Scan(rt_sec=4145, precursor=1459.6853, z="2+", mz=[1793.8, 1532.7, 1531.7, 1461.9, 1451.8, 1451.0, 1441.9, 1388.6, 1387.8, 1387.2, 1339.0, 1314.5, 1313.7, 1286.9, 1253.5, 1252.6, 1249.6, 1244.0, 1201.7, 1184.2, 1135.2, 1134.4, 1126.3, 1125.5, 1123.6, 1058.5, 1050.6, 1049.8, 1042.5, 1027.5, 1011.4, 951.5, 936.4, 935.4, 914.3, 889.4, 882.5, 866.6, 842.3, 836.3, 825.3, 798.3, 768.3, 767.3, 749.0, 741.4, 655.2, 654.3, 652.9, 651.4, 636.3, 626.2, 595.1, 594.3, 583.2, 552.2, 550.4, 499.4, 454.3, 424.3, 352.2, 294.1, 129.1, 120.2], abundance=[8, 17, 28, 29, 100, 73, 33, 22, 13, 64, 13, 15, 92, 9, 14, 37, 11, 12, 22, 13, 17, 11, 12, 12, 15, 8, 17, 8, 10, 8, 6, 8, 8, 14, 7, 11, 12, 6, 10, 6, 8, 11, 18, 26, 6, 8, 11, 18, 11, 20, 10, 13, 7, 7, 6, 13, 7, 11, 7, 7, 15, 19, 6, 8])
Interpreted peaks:
1451.0 p-H2O(2+)
1531.7 y12
767.3 b8
1201.7 y20(2+)
651.4 y5
294.1 y2
654.3 b7
1532.7 y12+i
935.4 y7
552.2 y4
1184.2 b22(2+)
626.2 a7
1125.5 b12
798.3 y6
636.3 b7-H2O
936.4 y7+i
1793.8 y14
120.2 F immonium
129.1 y1-H2O
Top hit: ATAGDTHLGGEDFDNRLVNHFVEEFK
Certainty: very likely
PTMs: none
Elemental formula: C128H188N36O43
Precursor mass error: -2.4 ppm
Matched intensity: 31%
Bonds covered: 10 of 25
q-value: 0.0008
From protein: Heat shock 70 kDa protein 1A (HSPA1A, P0DMV8)
Residues: 221-246
Species: Homo sapiens
Neutral mass: 2917.356 Da
Stretches of unproven order: A1-T6, G9-D12, F13-D14, N15-N19, F25-K26

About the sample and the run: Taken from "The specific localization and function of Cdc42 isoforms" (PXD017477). The sample originates from Homo sapiens. Experimental condition: strain: HEK; material: cell lysate; extract: GFP-Trap immunoprecipitation, on-bead trypsin/LysC digest; time: 2 days after transfection. Digestion enzyme: trypsin. For these measurements the instrument was Orbitrap Fusion and fragmentation was done by HCD. The fragment scans are low resolution (about ±0.5 m/z).